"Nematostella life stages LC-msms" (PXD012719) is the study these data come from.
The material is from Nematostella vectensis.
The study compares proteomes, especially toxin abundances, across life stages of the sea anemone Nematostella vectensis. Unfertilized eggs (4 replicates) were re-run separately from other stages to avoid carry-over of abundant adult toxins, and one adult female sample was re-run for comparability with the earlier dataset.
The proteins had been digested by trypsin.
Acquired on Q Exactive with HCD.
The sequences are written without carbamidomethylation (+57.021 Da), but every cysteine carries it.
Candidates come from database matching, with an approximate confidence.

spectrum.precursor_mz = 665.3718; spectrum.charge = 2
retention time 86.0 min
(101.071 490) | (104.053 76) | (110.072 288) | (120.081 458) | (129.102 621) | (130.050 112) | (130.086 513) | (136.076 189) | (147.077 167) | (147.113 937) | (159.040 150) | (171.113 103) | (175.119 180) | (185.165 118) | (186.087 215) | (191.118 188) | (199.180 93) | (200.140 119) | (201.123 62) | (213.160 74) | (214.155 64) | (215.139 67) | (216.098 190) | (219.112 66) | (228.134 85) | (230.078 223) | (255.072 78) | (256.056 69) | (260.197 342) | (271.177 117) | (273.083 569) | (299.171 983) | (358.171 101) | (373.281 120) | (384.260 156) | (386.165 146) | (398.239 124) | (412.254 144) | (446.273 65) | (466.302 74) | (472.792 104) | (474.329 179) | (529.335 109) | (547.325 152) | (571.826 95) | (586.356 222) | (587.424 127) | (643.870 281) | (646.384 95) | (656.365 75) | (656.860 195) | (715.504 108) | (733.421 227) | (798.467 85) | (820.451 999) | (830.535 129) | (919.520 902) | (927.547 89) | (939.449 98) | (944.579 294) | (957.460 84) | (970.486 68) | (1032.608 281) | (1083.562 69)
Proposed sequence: (carb)-DNLNDKLTLIK
Estimated confidence: 85%
Close rivals: other (15%)
Mods: carbamylation on the N-terminus
Elemental formula: C57H100N16O20
Precursor error: -0.7 ppm
Share of listed intensity explained: 38%
Bonds covered: 9 of 10
Order not shown by the fragments: K6-L7
Ions assigned:
y1-H2O: 129.102
y1-NH3: 130.086
y1: 147.113
b1: 159.040
b2-H2O: 255.072
b2-NH3: 256.056
y2: 260.197
b2: 273.083
a3: 358.171
y3: 373.281
b3: 386.165
y8++: 472.792
y4: 474.329
y9++: 529.335
y10++: 586.356
precursor-H2O++: 656.365
precursor-NH3++: 656.860
y6: 715.504
y7: 830.535
y8-NH3: 927.547
b8-H2O: 939.449
y8: 944.579
b8: 957.460